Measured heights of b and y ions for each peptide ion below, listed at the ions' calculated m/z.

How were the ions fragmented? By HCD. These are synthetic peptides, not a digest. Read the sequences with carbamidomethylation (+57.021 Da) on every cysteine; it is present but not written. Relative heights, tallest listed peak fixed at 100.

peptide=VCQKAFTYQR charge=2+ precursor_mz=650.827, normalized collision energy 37
175.119	22 (y1)
260.106	31 (b2)
303.178	6 (y2)
388.165	4 (b3)
457.248	6 (y7^2)
466.241	12 (y3)
516.260	1 (b4)
567.289	26 (y4)
587.297	7 (b5)
601.293	13 (y9^2)
714.357	56 (y5)
785.394	100 (y6)
913.489	53 (y7)
1041.548	35 (y8)
1201.578	5 (y9)

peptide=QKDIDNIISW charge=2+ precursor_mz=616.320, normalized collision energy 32
205.097	100 (y1)
257.161	3 (b2)
357.674	3 (b6^2)
372.188	6 (b3)
405.213	3 (y3)
414.217	4 (b7^2)
485.272	7 (b4)
514.275	9 (b9^2)
600.299	13 (b5)
714.342	52 (b6)
827.426	81 (b7)
1027.542	19 (b9)

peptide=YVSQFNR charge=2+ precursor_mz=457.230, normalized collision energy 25
175.119	1 (y1)
263.139	20 (b2)
289.162	2 (y2)
326.164	3 (y5^2)
350.171	2 (b3)
375.698	2 (y6^2)
436.230	9 (y3)
564.289	7 (y4)
651.321	100 (y5)
750.389	8 (y6)

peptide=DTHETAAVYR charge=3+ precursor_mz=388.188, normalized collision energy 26
175.119	16 (y1)
219.129	9 (y3^2)
254.648	5 (y4^2)
292.619	3 (b5^2)
328.138	2 (b6^2)
338.182	100 (y2)
354.141	6 (b3)
437.251	81 (y3)
473.741	2 (y8^2)
483.183	15 (b4)
508.288	74 (y4)
579.325	8 (y5)
584.231	27 (b5)
655.268	28 (b6)
680.373	1 (y6)
726.305	21 (b7)

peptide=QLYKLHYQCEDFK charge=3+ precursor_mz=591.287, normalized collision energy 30
147.113	28 (y1)
242.150	12 (b2)
294.181	100 (y2)
409.208	2 (y3)
473.761	3 (b7^2)
495.205	3 (y7^2)
538.251	2 (y4)
563.735	8 (y8^2)
620.277	12 (y9^2)
684.324	14 (y10^2)
698.281	14 (y5)
739.840	2 (b11^2)
765.856	37 (y11^2)
822.398	8 (y12^2)
826.340	13 (y6)
989.403	16 (y7)
1126.462	3 (y8)
1239.546	5 (y9)

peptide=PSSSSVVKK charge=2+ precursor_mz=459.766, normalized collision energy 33
147.113	29 (y1)
185.092	28 (b2)
272.124	7 (b3)
275.208	35 (y2)
359.156	4 (b4)
374.276	18 (y3)
446.188	7 (b5)
473.345	5 (y4)
545.257	6 (b6)
560.377	8 (y5)
647.409	13 (y6)
734.441	40 (y7)
821.473	100 (y8)

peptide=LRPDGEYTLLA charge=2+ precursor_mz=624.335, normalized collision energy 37
203.139	61 (y2)
270.192	24 (b2)
334.672	4 (b6^2)
416.203	4 (b7^2)
466.727	39 (b8^2)
482.272	51 (b4)
523.269	4 (b9^2)
539.294	7 (b5)
668.336	80 (b6)
831.400	49 (b7)
932.447	100 (b8)
1045.531	81 (b9)